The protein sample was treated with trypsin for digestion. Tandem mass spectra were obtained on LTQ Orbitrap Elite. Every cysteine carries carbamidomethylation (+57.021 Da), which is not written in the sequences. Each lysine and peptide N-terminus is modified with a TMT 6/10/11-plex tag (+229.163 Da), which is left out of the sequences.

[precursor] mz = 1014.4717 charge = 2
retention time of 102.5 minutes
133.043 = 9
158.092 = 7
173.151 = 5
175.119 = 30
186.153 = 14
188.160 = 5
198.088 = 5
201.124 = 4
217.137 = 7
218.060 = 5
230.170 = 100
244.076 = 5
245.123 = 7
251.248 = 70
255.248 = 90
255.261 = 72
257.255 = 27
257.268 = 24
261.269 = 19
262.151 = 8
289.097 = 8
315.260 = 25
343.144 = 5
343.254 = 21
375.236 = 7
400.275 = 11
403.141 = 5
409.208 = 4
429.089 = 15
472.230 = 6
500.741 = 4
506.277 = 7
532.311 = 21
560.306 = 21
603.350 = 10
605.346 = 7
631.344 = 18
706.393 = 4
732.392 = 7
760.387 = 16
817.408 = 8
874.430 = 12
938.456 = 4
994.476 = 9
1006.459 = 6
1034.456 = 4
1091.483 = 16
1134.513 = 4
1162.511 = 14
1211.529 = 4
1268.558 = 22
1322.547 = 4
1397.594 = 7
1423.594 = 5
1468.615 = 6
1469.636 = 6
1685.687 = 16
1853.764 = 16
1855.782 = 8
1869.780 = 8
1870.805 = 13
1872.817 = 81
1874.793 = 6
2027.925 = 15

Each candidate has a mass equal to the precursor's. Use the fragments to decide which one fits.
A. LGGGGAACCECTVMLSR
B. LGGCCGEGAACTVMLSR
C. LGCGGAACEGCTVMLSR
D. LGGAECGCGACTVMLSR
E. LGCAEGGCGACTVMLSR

LGCAEGGCGACTVMLSR, labeled E.

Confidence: very high, 99%
Explained peaks: cleaved tag = 230.170 | y1 = 175.119 | a1 = 315.260 | y12 = 1268.558 | b1 = 343.254 | b3 = 560.306 | a3 = 532.311 | b4 = 631.344 | b9 = 1091.483 | b5 = 760.387 | y16 = 1685.687 | p = 2027.925 | b10 = 1162.511 | b7 = 874.430 | b2 = 400.275 | a4 = 603.350 | y9 = 994.476 | Imm-C(cam) = 133.043 | y2 = 262.151 | b6 = 817.408 | internal GCA = 289.097 | y1-17 = 158.092 | y5 = 605.346 | y3 = 375.236 | a5 = 732.392 | y2-17 = 245.123 | y4 = 506.277 | y13 = 1397.594 | a8 = 1006.459 | b12 = 1423.594 | b11 = 1322.547 | y6 = 706.393 | y11 = 1211.529 | b8 = 1034.456